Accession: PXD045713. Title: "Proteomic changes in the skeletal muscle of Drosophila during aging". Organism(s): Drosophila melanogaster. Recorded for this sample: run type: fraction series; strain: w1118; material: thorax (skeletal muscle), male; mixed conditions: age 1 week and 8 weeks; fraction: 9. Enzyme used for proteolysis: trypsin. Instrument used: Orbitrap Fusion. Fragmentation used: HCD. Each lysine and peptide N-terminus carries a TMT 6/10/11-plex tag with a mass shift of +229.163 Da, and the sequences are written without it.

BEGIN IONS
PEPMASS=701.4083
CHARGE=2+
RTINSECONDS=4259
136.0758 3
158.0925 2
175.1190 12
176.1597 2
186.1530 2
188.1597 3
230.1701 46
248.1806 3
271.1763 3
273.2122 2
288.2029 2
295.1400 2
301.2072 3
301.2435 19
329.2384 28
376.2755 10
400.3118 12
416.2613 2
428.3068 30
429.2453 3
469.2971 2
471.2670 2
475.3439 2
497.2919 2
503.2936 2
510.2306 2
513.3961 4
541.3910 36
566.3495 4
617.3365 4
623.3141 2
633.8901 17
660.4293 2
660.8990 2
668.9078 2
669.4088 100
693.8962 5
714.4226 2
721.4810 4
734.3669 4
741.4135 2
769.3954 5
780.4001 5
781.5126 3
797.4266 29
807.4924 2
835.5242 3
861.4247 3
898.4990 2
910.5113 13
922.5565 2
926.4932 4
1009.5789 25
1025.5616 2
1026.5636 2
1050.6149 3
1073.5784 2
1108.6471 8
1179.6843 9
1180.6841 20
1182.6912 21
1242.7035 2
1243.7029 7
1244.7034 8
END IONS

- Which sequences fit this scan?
  #1 VVLPM[Oxidation]NSQIR: 0.99

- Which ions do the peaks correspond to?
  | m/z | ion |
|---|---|
| 669.4088 | prec-CH4SO²⁺ |
| 230.1701 | tag ion |
| 541.3910 | b3 |
| 428.3068 | b2 |
| 797.4266 | y7-CH4SO |
| 329.2384 | b1 |
| 1009.5789 | y9-CH4SO |
| 301.2435 | a1 |
| 910.5113 | y8-CH4SO |
| 175.1190 | y1 |
| 400.3118 | a2 |
| 513.3961 | a3 |
| 721.4810 | b5-CH4SO |
| 617.3365 | y5 |
| 861.4247 | y7 |
| 271.1763 | y2-NH3 |
| 1050.6149 | b8-CH4SO |
| 835.5242 | b6-CH4SO |
| 158.0925 | y1-NH3 |
| 922.5565 | b7-CH4SO |
| 1073.5784 | y9 |
| 503.2936 | y4 |
| 288.2029 | y2 |
| 416.2613 | y3 |

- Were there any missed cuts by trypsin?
  There are none.

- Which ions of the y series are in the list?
  y1, y2, y3, y4, y5, y7 and y9.